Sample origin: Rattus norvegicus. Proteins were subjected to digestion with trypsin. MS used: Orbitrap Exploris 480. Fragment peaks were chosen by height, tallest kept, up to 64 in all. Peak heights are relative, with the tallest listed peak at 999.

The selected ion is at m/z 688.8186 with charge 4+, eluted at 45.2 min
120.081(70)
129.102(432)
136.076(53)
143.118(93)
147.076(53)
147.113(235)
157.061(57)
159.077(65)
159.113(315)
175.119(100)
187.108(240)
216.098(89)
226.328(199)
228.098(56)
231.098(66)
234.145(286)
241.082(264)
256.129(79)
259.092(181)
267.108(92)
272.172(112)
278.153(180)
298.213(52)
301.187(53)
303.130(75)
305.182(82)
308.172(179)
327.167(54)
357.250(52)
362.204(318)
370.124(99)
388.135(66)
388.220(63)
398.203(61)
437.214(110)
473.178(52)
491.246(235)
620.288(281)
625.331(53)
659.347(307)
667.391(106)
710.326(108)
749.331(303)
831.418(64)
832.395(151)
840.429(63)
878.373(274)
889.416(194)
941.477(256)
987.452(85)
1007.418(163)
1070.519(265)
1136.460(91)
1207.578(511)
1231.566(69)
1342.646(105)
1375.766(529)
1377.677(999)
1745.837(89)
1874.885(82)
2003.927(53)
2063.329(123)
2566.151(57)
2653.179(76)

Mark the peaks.
129.102 -> y1-H2O, 147.113 -> y1, 159.113 -> a2, 187.108 -> b2, 216.098 -> int(SAG), 234.145 -> y2, 256.129 -> b3-H2O, 303.130 -> int(SSAG), 305.182 -> y3, 327.167 -> b4-H2O, 362.204 -> y4, 370.124 -> int(EEE-H2O), 388.135 -> int(EEE), 491.246 -> y5, 620.288 -> y6, 749.331 -> y7, 878.373 -> y8, 1007.418 -> y9, 1136.460 -> y10, 1745.837 -> b16, 1874.885 -> b17, 2003.927 -> b18, 2566.151 -> y23, 2653.179 -> y24

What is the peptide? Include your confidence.
VSSAGLSLKKEEEEEEEEEEEGASK (very high)
Likely interfering peptide: GIHETTFNSIMK, 2+, precursor 689.34. Ions: 278.153 -> y2, 308.172 -> b3, 437.214 -> b4, 840.429 -> y7, 941.477 -> y8, 987.452 -> b9, 1070.519 -> y9, 1207.578 -> y10